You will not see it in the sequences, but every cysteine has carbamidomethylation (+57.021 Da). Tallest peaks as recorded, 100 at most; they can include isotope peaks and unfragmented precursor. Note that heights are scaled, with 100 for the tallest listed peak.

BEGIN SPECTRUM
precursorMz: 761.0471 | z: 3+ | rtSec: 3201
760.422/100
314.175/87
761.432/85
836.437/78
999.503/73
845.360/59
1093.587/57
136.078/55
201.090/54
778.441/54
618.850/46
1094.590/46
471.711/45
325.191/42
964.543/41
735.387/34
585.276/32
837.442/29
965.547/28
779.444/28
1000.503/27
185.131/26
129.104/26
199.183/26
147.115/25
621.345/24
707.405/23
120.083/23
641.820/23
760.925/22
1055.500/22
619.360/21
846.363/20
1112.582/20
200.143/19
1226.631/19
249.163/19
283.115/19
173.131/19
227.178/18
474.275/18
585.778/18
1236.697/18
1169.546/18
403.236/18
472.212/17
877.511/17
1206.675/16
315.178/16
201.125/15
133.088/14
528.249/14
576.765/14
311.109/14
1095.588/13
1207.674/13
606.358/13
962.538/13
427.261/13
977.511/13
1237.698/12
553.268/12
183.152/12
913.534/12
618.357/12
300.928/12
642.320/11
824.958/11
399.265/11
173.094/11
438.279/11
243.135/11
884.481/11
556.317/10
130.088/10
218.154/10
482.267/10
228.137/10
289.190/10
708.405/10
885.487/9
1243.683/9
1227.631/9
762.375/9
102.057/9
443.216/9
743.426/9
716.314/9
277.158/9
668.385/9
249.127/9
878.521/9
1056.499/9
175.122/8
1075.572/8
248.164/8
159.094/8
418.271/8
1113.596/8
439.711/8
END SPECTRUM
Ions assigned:
y1 147.115
y2 218.154
y3 289.190
y4 403.236
y5 474.275
y6 621.345
y7 735.387
y8 836.437
y9 999.503
y10 1112.582
y11 1226.631
b2 311.109
b5 716.314
b6 845.360
b7++ 471.711
b8 1055.500
b8++ 528.249
b9 1169.546
b9++ 585.276
b10++ 641.820
y1-H2O 129.104
y1-NH3 130.088
y2-H2O 200.143
y2-NH3 201.125
b9-NH3++ 576.765
a2 283.115
int. PLN 325.191
int. PLNL 438.279
imm E 102.057
imm F 120.083
imm Y 136.078
b7++ isotope 472.212
b9++ isotope 585.778
b10++ isotope 642.320
y8 isotope 837.442
b6 isotope 846.363
y9 isotope 1000.503
b8 isotope 1056.499
y11 isotope 1227.631
Peptide call: M(ox)YNKYEPLNLYTNFANAAK - 99%
Theoretical neutral mass: 2280.0885 Da
Mass error: +13.6 ppm
Intensity explained: 43%
From protein: Acyl-CoA synthetase (RAK27_14900, A0AAW9JZ88)
Protein's organism: Carnobacterium maltaromaticum
Neutral mass: 2280.119 Da
Residues the ladder does not order: M1-Y2, N3-Y5
Another precursor seems to contribute: AELIESVATSTGLTK [z=2] - b2 201.090, y2 248.164, b3 314.175, y4 418.271, b4 427.261, y6 606.358, y7 707.405, y8 778.441, y9 877.511, y10 964.543, y11 1093.587, y12 1206.675

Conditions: Sample details: material: bacterial cells; medium: meat simulation medium; time: exponential growth phase. Digest: trypsin. Spectra were recorded on Q Exactive HF-X using HCD fragmentation.